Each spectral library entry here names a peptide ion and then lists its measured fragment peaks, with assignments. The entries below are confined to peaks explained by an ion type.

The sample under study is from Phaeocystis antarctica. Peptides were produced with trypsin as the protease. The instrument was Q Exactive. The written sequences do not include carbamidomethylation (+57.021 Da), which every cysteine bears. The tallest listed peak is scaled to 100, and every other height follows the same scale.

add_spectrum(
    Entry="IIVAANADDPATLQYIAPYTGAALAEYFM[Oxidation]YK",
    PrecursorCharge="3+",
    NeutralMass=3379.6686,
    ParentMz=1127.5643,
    mz_array=[233.127, 242.149, 261.123, 277.154, 310.174, 326.243, 343.197, 355.232, 362.171, 397.279, 405.210, 440.184, 457.210, 468.318, 490.233, 511.284, 561.265, 604.281, 636.367, 653.398, 674.354, 703.342, 767.343, 866.421, 883.452, 896.381, 897.390, 903.431, 904.419, 967.423, 1051.526, 1087.552, 1134.571, 1135.559, 1151.546, 1152.571, 1265.674, 1279.606, 1380.644, 1576.764, 1640.757, 1711.816],
    intensity_array=[34, 34, 14, 10, 11, 27, 10, 12, 10, 12, 9, 8, 10, 16, 14, 13, 14, 14, 10, 9, 11, 16, 14, 10, 37, 12, 12, 39, 11, 31, 14, 27, 34, 12, 14, 45, 12, 29, 26, 68, 100, 44],
    ann=["PY-CO internal", "LQ internal", "PY internal", "YI internal", "y2", "b3", "TLQ internal", "IVAA internal", "PYT internal", "b4", "LQY internal", "y3-NH3", "y3", "b5", "PYTGA internal", "PATLQ internal", "PYTGAA internal", "y4", "b7-NH3", "b7", "PATLQY internal", "y5-CH4SO", "y5", "b9-NH3", "b9", "y6", "y6 iso1", "y7-CH4SO", "y16-NH3(2+)", "y7", "b11", "y9-CH4SO", "b12-H2O", "b12-NH3", "y9", "b12", "b13", "y11", "y12", "y14-CH4SO", "y14", "y15"]
)
Conf.: confident, 99%